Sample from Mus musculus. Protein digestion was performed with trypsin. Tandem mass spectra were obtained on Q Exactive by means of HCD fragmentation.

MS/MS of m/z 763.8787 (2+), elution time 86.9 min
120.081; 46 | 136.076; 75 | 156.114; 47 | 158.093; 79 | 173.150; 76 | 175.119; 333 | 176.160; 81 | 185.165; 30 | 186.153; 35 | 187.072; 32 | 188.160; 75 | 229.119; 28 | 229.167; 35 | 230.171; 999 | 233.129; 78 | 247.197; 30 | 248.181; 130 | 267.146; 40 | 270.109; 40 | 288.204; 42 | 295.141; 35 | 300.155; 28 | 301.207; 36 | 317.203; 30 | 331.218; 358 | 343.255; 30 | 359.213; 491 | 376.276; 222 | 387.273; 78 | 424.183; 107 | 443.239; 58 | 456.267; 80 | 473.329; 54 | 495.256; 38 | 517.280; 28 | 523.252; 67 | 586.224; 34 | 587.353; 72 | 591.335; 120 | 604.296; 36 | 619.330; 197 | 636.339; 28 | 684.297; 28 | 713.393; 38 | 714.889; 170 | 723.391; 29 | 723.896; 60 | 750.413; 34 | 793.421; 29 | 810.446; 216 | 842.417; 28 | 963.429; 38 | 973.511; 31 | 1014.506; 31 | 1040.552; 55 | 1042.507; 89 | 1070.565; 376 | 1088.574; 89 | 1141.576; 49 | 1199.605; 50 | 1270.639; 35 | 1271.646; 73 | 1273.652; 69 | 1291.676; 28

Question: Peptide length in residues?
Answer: 11 amino acid residues.

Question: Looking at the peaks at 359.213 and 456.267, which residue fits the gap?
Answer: A residue mass of 97.053, that of proline (P), matches the observed gap of 97.054.

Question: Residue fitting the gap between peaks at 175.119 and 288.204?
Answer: Spacing 113.085 -> leucine or isoleucine (L/I), residue mass 113.084.

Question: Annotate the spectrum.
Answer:
ion	m/z
immonium Y	136.08
y1-NH3	158.09
y1	175.12
EV internal	229.12
cleaved tag	230.17
y2	288.20
AEV internal	300.16
a1	331.22
b1	359.21
y3	387.27
b2	456.27
y5	587.35
a3	591.34
b3	619.33
y7-H3PO4	713.39
parent-H3PO4++	714.89
y8-H3PO4	810.45
y9-H3PO4	973.51
b8-H3PO4	1042.51
y10-H3PO4	1070.57
b9-H3PO4	1141.58

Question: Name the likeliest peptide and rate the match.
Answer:
1) [TMT6plex]-EPYPGS[Phospho]AEVIR	confident

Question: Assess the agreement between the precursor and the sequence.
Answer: The theoretical m/z is 763.8763, which gives an error of +3.1 ppm.

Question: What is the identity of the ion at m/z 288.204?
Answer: The annotation at m/z 288.204 is y2, which stands for the last 2 residues (IR), charge 1+.

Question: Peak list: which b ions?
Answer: b1, b2 and b3.